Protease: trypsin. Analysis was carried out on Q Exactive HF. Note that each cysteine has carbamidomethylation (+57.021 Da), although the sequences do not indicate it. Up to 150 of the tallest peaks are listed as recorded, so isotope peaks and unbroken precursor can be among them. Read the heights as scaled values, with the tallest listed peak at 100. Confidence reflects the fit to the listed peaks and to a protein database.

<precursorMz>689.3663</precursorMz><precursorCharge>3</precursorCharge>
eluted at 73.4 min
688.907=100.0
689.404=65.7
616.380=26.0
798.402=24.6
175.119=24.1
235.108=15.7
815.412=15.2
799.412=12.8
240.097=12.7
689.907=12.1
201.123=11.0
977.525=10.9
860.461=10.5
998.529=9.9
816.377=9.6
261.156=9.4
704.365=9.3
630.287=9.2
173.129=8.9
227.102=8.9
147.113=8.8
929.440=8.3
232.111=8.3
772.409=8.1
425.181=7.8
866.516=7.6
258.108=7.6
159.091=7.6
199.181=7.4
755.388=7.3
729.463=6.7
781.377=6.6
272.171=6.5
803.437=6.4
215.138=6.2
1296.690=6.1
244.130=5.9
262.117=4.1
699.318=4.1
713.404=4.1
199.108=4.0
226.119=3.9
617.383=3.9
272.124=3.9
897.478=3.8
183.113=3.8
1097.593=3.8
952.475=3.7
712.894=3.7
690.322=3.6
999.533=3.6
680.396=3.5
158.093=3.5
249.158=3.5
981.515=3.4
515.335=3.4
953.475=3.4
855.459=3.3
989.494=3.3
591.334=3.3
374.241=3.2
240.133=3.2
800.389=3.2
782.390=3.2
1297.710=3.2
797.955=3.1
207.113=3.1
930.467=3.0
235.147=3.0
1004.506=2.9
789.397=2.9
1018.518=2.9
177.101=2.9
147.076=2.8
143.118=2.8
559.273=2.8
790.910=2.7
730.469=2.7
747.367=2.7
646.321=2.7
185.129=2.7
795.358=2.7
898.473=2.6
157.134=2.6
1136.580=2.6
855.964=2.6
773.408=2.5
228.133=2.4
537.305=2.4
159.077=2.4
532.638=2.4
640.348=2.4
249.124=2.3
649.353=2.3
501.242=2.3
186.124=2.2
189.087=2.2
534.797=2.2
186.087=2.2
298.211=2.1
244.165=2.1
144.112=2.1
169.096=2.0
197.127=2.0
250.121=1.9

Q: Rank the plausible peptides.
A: EQVDGIKDLSDHITNLIR
Confidence: almost certain

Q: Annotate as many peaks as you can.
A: 158.093 y1-NH3; 175.119 y1; 240.097 b2-H2O; 258.108 b2; 272.124 internal VDG; 515.335 y4; 534.797 y9++; 591.334 y10++; 616.380 y5; 617.383 y5 iso1; 640.348 y11-NH3++; 712.894 y12++; 729.463 y6; 730.469 y6 iso1; 797.955 y14++; 855.459 y15++; 855.964 y15++ iso1; 866.516 y7; 998.529 b9; 999.533 b9 iso1; 1296.690 y11